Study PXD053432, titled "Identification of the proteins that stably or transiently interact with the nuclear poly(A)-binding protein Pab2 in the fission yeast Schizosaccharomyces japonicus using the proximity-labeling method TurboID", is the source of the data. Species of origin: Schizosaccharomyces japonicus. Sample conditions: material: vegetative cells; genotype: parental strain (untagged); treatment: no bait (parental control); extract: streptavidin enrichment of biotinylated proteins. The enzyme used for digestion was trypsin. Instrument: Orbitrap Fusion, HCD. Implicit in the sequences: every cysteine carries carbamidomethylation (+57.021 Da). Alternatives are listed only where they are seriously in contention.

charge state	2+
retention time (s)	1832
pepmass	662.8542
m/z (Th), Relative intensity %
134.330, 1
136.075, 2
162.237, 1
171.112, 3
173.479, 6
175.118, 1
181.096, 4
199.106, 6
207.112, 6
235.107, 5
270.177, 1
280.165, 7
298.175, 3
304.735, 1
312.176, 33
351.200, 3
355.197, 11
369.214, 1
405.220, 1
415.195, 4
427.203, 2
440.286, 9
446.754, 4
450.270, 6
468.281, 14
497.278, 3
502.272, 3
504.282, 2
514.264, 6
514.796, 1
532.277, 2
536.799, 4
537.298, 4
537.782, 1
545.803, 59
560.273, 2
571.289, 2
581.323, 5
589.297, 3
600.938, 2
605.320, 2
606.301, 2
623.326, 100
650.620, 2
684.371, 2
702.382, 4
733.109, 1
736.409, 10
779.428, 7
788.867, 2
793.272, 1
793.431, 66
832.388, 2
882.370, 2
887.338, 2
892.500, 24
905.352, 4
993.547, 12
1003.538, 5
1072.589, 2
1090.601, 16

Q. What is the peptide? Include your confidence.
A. YAPTVGIPVDHR
Certainty: 0.99

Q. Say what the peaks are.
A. Y immonium (136.075), int GI (171.112), y1 (175.118), int PT-H2O (181.096), int PT (199.106), a2 (207.112), b2 (235.107), int PTV-H2O (280.165), int PTV (298.175), y2 (312.176), int PTVG (355.197), int APTV (369.214), b4-H2O (415.195), y3 (427.203), y8++ (446.754), int PTVGI (468.281), y9++ (497.278), a5 (504.282), b5-H2O (514.264), b5 (532.277), y10-H2O++ (536.799), y10-H2O++ iso1 (537.298), y10++ (545.803), b6-H2O (571.289), y11++ (581.323), b6 (589.297), y5-H2O (605.320), y5-NH3 (606.301), y5 (623.326), b7-H2O (684.371), b7 (702.382), y6 (736.409), y7 (793.431), y8 (892.500), y9 (993.547), y10-H2O (1072.589), y10 (1090.601)

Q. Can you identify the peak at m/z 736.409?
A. You are looking at y6 at m/z 736.409, which corresponds to the last 6 residues (IPVDHR), charge 1+.